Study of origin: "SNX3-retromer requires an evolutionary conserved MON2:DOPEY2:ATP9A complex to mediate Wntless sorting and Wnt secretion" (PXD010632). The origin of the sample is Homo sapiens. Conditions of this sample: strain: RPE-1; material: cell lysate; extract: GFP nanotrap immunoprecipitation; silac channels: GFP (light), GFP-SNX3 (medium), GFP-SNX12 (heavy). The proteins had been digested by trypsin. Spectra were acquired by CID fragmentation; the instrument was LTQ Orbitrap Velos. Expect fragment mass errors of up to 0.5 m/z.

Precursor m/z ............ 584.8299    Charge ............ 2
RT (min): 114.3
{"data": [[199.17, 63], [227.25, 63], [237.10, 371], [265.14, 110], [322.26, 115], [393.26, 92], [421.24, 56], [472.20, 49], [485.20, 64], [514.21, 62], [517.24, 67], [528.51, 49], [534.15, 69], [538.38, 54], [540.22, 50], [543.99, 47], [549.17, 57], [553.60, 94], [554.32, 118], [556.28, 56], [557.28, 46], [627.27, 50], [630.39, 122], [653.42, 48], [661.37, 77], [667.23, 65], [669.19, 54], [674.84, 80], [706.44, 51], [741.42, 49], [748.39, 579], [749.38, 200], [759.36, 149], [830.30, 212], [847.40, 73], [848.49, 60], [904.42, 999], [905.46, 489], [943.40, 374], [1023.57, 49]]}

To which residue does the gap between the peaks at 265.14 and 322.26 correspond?
Gap: 57.12 | Match: glycine (G) | Residue mass: 57.02

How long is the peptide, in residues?
Its length is 10 residues.

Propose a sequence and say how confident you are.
{"TYGVSFFLVK[Label:13C(6)15N(2)]": "99%"}

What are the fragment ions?
* 514.21 = y4
* 661.37 = y5
* 748.39 = y6
* 847.40 = y7
* 904.42 = y8
* 265.14 = b2
* 322.26 = b3
* 421.24 = b4
* 830.30 = y7-NH3
* 237.10 = a2
* 393.26 = a4
* 627.27 = a6
* 749.38 = y6 M+1
* 905.46 = y8 M+1